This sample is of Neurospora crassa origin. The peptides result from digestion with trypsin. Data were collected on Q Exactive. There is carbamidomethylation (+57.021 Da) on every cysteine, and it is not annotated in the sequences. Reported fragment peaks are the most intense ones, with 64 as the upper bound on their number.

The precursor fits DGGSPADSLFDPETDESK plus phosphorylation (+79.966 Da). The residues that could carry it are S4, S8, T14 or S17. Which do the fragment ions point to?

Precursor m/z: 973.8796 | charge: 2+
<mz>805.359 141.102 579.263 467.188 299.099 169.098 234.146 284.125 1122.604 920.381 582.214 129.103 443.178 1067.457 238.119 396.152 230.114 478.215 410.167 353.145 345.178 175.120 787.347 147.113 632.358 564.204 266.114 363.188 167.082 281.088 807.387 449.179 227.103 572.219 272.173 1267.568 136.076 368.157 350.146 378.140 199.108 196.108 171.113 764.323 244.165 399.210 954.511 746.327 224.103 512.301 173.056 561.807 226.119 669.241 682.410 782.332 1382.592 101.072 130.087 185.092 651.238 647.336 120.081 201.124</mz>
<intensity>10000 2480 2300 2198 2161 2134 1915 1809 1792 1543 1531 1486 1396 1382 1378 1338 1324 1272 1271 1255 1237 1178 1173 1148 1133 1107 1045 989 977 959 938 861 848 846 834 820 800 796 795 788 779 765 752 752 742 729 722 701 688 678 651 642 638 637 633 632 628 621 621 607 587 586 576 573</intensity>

The evidence from y11 at 1267.568 and y12 at 1382.592 fits S4 and not S8. On the basis of y5 at 579.263, y7 at 805.359 and y8 at 920.381, the site that fits is S4, not T14. The ion evidence from y2 at 234.146, y5 at 579.263 and y7 at 805.359 matches a modified S4 and not a modification on S17. Assigned site S4: DGGS[+79.9663]PADSLFDPETDESK.

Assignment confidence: 0.99
Fragment matches: 147.113 y1 | 234.146 y2 | 363.188 y3 | 478.215 y4 | 579.263 y5 | 805.359 y7 | 920.381 y8 | 1067.457 y9 | 1267.568 y11 | 1382.592 y12 | 173.056 b2 | 129.103 y1-H2O | 130.087 y1-NH3 | 345.178 y3-H2O | 787.347 y7-H2O | 299.099 b4-H3PO4 | 396.152 b5-H3PO4 | 467.188 b6-H3PO4 | 582.214 b7-H3PO4 | 782.332 b9-H3PO4 | 141.102 internal PA-CO | 169.098 internal PA | 199.108 internal PE-CO | 201.124 internal SL | 227.103 internal PE | 284.125 internal PAD | 443.178 internal DPET | 572.219 internal PETDE | 120.081 immonium F